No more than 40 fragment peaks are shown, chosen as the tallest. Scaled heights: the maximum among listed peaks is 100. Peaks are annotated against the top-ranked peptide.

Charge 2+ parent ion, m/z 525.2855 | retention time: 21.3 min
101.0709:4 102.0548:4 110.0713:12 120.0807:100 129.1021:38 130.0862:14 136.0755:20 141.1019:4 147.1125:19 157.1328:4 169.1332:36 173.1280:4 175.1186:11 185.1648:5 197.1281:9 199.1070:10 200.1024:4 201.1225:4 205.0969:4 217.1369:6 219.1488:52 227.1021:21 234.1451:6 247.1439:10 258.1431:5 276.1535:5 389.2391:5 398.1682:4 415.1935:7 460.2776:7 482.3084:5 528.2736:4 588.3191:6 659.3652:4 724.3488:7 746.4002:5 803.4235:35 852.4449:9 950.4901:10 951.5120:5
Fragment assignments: 101.07: Imm-Q | 102.05: Imm-E | 120.08: Imm-F | 129.10: y1-H2O | 130.09: y1-NH3 | 147.11: y1 | 200.10: internal AQ | 205.10: internal FG | 219.15: a2 | 247.14: b2 | 258.14: y2-H2O | 276.15: y2 | 389.24: y3 | 460.28: y4 | 659.37: y6 | 746.40: y7 | 803.42: y8 | 950.49: y9
Call: VFGSAQAIEK, 0.99
Modifications: none; Mass error: +1.1 ppm; Explained intensity: 62%; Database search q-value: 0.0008; From protein: K Homology domain-containing protein (PCOR1329_LOCUS65216, A0ABN9W9C3); Neutral mass: 1048.556 Da

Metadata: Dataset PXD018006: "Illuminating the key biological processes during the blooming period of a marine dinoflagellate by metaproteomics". Taxonomy: Prorocentrum donghaiense. Peptides were produced with trypsin as the protease. Peptides were fragmented with HCD and the spectra were recorded on Q Exactive HF.